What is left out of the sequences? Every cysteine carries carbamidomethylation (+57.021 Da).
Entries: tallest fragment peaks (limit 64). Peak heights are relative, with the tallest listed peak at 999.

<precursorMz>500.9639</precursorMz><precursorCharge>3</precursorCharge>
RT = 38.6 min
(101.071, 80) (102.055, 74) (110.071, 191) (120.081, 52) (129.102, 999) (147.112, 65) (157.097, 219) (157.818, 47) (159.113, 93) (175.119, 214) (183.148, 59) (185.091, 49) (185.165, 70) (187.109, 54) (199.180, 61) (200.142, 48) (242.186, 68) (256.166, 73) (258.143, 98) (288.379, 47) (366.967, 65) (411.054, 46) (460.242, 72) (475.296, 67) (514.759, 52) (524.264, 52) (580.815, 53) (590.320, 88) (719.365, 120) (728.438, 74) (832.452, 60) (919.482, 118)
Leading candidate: LKVIQSLEDTAKR
Certainty: almost certain, 99%
Alternatives: nothing close
Theoretical neutral mass: 1499.8671 Da | Precursor mass error: +1.8 ppm | Matched intensity: 29% | Measured neutral mass: 1499.870 Da
Peak assignments:
* 175.119 = y1
* 475.296 = y4
* 590.320 = y5
* 719.365 = y6
* 832.452 = y7
* 919.482 = y8
* 460.242 = y8²⁺
* 580.815 = y10²⁺
* 242.186 = b2
* 101.071 = immonium Q
* 102.055 = immonium E

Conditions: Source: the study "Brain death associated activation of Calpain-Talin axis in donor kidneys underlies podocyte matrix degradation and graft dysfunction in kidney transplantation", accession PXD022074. The sample analysed here came from Homo sapiens. Protease for the digest: trypsin. Mass spectrometer used: Q Exactive HF.